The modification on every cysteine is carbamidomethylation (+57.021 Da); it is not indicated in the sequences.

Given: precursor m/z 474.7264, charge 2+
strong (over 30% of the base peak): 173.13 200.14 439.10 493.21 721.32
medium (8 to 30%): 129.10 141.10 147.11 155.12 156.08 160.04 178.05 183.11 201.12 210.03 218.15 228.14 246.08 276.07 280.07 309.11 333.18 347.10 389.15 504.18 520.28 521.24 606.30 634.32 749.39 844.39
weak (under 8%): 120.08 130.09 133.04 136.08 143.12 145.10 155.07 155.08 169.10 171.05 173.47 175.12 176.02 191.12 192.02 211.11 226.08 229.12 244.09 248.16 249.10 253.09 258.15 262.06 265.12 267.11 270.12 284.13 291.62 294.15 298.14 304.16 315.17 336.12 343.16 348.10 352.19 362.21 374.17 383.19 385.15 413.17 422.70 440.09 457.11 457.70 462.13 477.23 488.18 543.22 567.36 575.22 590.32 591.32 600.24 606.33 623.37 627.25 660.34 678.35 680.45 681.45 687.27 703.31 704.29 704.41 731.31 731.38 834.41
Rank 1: NIDICDAK
Est. probability: 99%
Modifications: only the fixed ones | Elemental formula: C38H65N11O15S | Protein's organism: Kuenenia stuttgartiensis | Neutral mass: 947.438 Da | Cleavage: one end was not made by the enzyme | Residues the ladder does not order: none
Marked peaks:
129.10 y1-H2O
130.09 y1-NH3
133.04 imm. C(cam)
147.11 y1
200.14 a2
201.12 y2-NH3
211.11 b2-NH3
218.15 y2
228.14 b2
315.17 a3
333.18 y3
343.16 b3
347.10 internal CDA
389.15 internal DIC
493.21 y4
504.18 internal DICD
606.30 y5
703.31 y6-H2O
704.29 y6-NH3
721.32 y6
731.31 b6
834.41 y7

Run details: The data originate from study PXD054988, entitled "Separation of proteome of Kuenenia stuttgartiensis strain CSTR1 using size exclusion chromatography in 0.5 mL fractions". The sample comes from Candidatus Kuenenia stuttgartensis. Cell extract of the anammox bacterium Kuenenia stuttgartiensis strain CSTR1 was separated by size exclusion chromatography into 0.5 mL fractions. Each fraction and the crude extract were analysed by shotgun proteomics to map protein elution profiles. Conditions of this sample: run type: fraction series; strain: CSTR1; material: cell extract; extract: size exclusion fraction F17 (0.5 mL); fraction: F17. Cleavage enzyme: trypsin. These are HCD spectra acquired on Orbitrap Fusion.